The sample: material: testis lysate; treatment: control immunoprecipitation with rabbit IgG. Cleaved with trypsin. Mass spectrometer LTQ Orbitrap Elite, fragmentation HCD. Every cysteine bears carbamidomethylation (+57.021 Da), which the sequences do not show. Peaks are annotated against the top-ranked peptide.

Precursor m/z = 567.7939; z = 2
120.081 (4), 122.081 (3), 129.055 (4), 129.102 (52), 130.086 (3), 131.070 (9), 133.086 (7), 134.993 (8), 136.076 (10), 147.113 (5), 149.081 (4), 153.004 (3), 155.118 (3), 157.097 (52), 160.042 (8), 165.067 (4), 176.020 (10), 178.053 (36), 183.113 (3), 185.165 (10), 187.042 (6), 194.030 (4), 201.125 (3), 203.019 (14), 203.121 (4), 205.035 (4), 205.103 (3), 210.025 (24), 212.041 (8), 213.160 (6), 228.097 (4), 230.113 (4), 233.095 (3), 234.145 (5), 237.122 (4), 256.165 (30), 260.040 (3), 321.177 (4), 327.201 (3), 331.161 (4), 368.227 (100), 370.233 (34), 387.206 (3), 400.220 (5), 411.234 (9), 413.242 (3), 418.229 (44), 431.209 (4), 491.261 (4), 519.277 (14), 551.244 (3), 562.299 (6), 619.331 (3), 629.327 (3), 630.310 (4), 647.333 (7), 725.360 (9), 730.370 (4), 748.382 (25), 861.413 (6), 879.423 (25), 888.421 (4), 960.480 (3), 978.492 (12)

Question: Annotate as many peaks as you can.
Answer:
| m/z | ion |
|---|---|
| 129.10 | a1 |
| 130.09 | y1-NH3 |
| 147.11 | y1 |
| 157.10 | b1 |
| 230.11 | internal TQ |
| 233.10 | internal MT |
| 234.15 | y2 |
| 256.17 | b2 |
| 321.18 | y3 |
| 331.16 | internal TQT |
| 387.21 | b3 |
| 400.22 | y4-H2O |
| 418.23 | y4 |
| 431.21 | y8-H2O^2 |
| 519.28 | y5 |
| 629.33 | y6-H2O |
| 630.31 | y6-NH3 |
| 647.33 | y6 |
| 730.37 | y7-H2O |
| 748.38 | y7 |
| 861.41 | y8-H2O |
| 879.42 | y8 |
| 960.48 | y9-H2O |
| 978.49 | y9 |

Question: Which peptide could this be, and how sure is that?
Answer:
#1 (+43.01)-IVMTQTPSSK	90%

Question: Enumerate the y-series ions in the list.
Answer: y1, y2, y3, y4, y5, y6, y7, y8 and y9.

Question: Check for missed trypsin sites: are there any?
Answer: No, none.

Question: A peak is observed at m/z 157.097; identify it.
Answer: That's b1 at m/z 157.097, in other words the first residue (I), charge 1+.

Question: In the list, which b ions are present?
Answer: b1, b2 and b3.